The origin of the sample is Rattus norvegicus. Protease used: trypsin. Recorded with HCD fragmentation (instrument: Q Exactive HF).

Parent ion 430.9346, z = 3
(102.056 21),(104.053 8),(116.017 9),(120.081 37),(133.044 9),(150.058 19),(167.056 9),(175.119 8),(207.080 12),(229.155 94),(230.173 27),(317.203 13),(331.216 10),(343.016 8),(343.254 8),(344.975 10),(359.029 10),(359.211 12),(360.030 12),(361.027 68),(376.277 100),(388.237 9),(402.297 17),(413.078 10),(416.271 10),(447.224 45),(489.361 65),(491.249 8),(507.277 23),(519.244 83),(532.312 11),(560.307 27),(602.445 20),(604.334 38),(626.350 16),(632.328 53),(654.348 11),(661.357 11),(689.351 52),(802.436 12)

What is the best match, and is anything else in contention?
1. [+229.1629]-GC[+57.0215]LELIK[+229.1629]: 99%

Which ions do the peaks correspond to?
imm(E) 102.056
imm(C(cam)) 133.044
y1 376.277
b2 447.224
y2 489.361
a3 532.312
b3 560.307
y3 602.445
a4 661.357
b4 689.351
b5 802.436